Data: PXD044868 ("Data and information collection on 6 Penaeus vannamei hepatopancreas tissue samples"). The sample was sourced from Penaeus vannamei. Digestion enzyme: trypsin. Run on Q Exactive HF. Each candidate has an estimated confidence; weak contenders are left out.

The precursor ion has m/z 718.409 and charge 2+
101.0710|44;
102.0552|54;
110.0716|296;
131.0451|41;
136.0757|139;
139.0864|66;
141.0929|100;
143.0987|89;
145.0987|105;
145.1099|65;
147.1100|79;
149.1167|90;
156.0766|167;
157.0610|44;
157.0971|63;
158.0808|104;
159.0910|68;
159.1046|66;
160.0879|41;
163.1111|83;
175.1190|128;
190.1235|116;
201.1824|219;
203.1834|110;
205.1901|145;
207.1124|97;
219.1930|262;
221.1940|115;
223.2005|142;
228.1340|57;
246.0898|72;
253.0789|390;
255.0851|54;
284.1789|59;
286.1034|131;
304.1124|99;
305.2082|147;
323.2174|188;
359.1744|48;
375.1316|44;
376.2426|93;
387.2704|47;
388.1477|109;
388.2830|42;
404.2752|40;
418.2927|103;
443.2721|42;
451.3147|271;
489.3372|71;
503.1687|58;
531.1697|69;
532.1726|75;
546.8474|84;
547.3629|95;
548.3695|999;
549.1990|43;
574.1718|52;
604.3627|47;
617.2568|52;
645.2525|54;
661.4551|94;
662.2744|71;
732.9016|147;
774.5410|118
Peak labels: {"451.3147": "y1 +K[iTRAQ8plex]", "548.3695": "y2 +P", "661.4551": "y3 +I", "774.5410": "y4 +L", "304.1124": "b3 +SSE", "549.1990": "b5 +MN", "662.2744": "b6 +I", "157.0610": "b2-H2O", "286.1034": "b3-H2O", "532.1726": "b5-NH3", "645.2525": "b6-NH3", "359.1744": "internal MNI", "375.1316": "internal EMN", "102.0552": "Imm-E"}
Top candidate: SSEMNILIPK[iTRAQ8plex]
Estimated confidence: 99%
PTMs: an iTRAQ 8-plex tag on K10 | Matched intensity: 29% | Bonds covered: 6 of 9 | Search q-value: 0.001 | Protein match: Adenylyl cyclase-associated protein (C7M84_004819, A0A3R7PMB6) | Position in protein: 500-509 | Neutral mass: 1434.803 Da